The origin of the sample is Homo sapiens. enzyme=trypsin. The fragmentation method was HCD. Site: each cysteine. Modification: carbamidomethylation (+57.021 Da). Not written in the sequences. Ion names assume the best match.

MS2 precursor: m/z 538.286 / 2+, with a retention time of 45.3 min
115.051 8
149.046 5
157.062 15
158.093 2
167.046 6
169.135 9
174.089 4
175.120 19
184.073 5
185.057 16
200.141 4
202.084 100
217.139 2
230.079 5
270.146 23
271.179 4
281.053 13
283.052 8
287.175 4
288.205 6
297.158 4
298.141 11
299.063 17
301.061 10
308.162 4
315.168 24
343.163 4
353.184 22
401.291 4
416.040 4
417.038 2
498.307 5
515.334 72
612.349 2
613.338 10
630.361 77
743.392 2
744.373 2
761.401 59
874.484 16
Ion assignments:
  175.120 y1 +R
  288.205 y2 +L
  401.291 y3 +I
  515.334 y4 +N
  630.361 y5 +N(+0.98)
  761.401 y6 +M
  874.484 y7 +L
  202.084 b2 +SN
  315.168 b3 +L
  158.093 y1-NH3
  271.179 y2-NH3
  498.307 y4-NH3
  613.338 y5-NH3
  744.373 y6-NH3
  184.073 b2-H2O
  185.057 b2-NH3
  297.158 b3-H2O
  298.141 b3-NH3
  174.089 a2
  287.175 a3
  230.079 int. N(+0.98)N
  343.163 int. N(+0.98)NI
Leading candidate: SNLMN(+0.98)NILR
Certainty: 99%
Modifications: deamidation on N5 | Elemental formula: C44H78N14O15S | Calculated monoisotopic mass: 1074.5492 Da | Source protein: Ras-specific guanine nucleotide-releasing factor RalGPS2 (RALGPS2, Q86X27) | Position in protein: 229-237 | Organism: Homo sapiens | Observed mass: 1074.557 Da | Residues whose order the peaks leave open: S1-N2